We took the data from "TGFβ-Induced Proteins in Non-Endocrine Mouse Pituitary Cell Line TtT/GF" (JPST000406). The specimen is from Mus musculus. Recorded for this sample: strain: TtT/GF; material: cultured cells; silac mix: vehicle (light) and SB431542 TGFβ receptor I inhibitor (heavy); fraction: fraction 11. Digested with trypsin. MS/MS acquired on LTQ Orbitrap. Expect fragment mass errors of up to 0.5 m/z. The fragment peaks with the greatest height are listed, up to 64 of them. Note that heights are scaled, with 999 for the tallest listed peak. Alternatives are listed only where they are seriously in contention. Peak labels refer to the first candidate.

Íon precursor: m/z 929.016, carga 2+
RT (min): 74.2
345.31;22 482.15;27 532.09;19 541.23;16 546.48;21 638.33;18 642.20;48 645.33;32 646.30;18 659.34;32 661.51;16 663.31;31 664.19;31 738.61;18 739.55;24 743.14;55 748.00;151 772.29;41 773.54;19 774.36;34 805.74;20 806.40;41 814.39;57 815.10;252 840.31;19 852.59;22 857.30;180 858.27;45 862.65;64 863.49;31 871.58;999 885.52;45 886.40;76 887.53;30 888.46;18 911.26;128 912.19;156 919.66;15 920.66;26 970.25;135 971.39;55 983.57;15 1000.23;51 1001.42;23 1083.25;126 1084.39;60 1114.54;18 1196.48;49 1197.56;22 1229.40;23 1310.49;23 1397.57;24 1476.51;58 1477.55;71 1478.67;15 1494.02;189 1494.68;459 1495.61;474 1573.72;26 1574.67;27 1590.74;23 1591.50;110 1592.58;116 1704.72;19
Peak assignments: y5 = 642.20, y6 = 743.14, y7 = 857.30, y8 = 970.25, y9 = 1083.25, y10 = 1196.48, y11 = 1310.49, y12 = 1397.57, y13 = 1494.68, y13²⁺ = 748.00, y14²⁺ = 815.10, y15²⁺ = 871.58, b7 = 774.36, b9 = 1000.23, b14 = 1591.50, b15 = 1704.72, y13-NH3 = 1477.55, b14-H2O = 1573.72, y7 iso1 = 858.27, y8 iso1 = 971.39, b9 iso1 = 1001.42, y9 iso1 = 1084.39, y13-NH3 iso1 = 1478.67, y13 iso1 = 1495.61, b14 iso1 = 1592.58
Top candidate: DLK[Label:13C(6)]PSNLLLNTTC[Carbamidomethyl]DLK[Label:13C(6)]
Match confidence: more likely than not, 70%
Close rivals: DLK[Label:13C(6)]PSNLLINTTC[Carbamidomethyl]DLK[Label:13C(6)], less likely, 30%